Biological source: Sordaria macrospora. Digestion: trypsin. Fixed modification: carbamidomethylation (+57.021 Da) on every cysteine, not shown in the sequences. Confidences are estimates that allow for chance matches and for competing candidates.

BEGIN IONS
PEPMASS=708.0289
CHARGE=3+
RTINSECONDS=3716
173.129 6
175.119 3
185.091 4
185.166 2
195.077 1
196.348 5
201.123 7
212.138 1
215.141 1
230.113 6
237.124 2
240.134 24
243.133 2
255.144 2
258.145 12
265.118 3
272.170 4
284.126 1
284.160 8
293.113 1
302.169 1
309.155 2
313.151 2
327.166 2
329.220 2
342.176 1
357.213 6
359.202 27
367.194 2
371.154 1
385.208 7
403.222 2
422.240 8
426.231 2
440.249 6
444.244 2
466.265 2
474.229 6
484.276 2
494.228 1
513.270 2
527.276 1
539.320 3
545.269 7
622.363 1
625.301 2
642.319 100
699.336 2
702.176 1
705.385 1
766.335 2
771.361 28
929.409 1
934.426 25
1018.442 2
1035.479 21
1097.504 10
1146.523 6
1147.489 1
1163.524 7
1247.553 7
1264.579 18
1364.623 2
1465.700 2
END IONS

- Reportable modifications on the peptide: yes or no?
  No, there is none to report.

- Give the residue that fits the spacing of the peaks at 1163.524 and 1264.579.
  Between the peaks lies a gap of 101.055, matching threonine (T), for which the residue mass is 101.048.

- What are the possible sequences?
  GSIVSITTVTQTYEPADSPR, near certain, 99%

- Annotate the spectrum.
  internal-SI-CO 173.129, y1 175.119, internal-SP 185.091, internal-SI 201.123, internal-IT 215.141, internal-TQ 230.113, internal-TY-CO 237.124, b3-H2O 240.134, y2-NH3 255.144, b3 258.145, internal-TY 265.118, y2 272.170, internal-PAD 284.126, internal-SIT-H2O 284.160, internal-YE 293.113, internal-SIT 302.169, y6-NH3++ 313.151, a4 329.220, y3-NH3 342.176, b4 357.213, y3 359.202, internal-PADS 371.154, b5-H2O 426.231, b5 444.244, y4 474.229, b6-H2O 539.320, y5 545.269, y6 642.319, y7 771.361, y8 934.426, y9-NH3 1018.442, y9 1035.479, y10 1163.524, y11-NH3 1247.553, y11 1264.579

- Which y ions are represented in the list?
  y1, y2, y3, y4, y5, y6, y7, y8, y9, y10 and y11.

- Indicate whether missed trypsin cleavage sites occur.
  No site was missed.